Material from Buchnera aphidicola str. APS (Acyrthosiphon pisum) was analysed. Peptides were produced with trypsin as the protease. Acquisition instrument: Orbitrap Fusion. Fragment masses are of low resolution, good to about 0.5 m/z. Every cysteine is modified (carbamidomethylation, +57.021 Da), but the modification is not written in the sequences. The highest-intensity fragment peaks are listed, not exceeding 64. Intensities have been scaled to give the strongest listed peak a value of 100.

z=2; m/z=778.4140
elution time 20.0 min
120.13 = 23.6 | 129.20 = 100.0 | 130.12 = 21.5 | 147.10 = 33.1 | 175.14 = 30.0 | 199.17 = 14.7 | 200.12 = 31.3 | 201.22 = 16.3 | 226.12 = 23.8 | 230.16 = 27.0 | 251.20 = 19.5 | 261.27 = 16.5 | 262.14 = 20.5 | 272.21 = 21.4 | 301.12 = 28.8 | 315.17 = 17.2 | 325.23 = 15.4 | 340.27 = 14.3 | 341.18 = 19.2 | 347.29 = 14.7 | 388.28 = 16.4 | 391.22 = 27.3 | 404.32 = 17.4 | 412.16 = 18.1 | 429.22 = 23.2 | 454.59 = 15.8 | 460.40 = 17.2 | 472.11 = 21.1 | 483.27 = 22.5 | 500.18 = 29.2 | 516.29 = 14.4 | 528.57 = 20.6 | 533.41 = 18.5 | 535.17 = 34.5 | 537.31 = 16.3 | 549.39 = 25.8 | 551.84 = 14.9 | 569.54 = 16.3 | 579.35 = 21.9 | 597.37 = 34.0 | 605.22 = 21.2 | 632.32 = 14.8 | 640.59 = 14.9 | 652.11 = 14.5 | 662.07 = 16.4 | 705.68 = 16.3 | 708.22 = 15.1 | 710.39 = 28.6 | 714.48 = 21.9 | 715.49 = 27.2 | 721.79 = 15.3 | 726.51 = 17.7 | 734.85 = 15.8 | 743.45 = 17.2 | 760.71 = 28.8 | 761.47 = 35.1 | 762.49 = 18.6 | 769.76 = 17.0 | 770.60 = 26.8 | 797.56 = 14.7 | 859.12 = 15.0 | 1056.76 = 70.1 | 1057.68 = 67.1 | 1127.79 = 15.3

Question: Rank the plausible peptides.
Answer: AKDNAPFSQHISLK
Confidence in the match: firm, 99%
Other candidates: -

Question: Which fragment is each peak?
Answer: y1 = 147.10 | y3 = 347.29 | y4 = 460.40 | y5 = 597.37 | y9 = 1056.76 | b2 = 200.12 | b3 = 315.17 | b4 = 429.22 | b5 = 500.18 | y1-H2O = 129.20 | b4-NH3 = 412.16 | b5-NH3 = 483.27 | y5-H2O or b6-H2O = 579.35 | F immonium = 120.13